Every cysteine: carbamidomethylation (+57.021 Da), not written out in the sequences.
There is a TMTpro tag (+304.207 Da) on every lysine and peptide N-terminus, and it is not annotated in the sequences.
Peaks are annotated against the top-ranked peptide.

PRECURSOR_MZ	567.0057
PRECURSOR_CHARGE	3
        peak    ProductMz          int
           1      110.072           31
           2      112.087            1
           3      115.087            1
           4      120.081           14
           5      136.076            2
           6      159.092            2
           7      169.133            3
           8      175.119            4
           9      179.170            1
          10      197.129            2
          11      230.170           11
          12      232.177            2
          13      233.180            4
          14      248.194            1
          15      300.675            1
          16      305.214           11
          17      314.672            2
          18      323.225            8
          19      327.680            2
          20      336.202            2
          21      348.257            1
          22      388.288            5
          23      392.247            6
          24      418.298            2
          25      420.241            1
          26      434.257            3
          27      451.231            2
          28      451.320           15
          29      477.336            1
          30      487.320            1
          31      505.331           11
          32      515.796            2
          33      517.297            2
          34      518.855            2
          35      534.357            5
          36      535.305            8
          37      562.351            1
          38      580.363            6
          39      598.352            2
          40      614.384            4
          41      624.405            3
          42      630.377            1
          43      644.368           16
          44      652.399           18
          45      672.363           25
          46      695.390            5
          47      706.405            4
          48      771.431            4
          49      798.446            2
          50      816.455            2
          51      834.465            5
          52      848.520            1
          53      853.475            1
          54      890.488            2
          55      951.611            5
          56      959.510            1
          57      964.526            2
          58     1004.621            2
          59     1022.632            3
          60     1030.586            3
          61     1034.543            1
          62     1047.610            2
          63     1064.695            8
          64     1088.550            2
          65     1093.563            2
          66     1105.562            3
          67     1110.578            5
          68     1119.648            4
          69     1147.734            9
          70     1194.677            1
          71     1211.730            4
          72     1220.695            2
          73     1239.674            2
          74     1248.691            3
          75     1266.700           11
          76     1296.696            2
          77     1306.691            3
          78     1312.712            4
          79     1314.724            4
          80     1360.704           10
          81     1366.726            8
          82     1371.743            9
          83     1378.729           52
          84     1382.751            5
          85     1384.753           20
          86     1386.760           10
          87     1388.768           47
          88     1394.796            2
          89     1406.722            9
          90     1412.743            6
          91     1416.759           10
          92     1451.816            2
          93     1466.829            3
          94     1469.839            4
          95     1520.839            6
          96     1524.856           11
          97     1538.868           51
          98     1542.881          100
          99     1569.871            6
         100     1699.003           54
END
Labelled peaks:
451.32  y1 +K
580.36  y2 +E
695.39  y3 +D
1047.61  y6 +PVR
1194.68  y7 +F
392.25  b1 +S
505.33  b2 +L
652.40  b3 +F
848.52  b5 +PV
1004.62  b6 +R
1119.65  b7 +D
1248.69  b8 +E
562.35  y2-H2O
834.47  y4-NH3
1030.59  y6-NH3
515.80  y6-NH3(2+)
487.32  b2-H2O
477.34  a2
624.41  a3
1220.70  a8
1699.00  precursor
112.09  imm(R-NH3)
120.08  imm(F)
305.21  tag ion
First choice: SLFPVRDEK 90%
PTMs: only the fixed ones; Molecular formula: C65[13C]14H129N15[15N]4O21; Monoisotopic mass: 1697.9962 Da; Precursor mass error: -0.5 ppm; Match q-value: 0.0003

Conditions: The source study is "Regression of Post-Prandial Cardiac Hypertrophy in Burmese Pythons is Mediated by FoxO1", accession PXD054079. Sample source (organism): Python bivittatus. Experimental condition: material: heart ventricle tissue; mixed: pooled feeding timepoints (TMT multiplex). Protein digestion was performed with trypsin. The peptides were measured on Q Exactive HF-X. Multiply charged fragments may be listed at their singly charged m/z, since the data were charge-deconvoluted.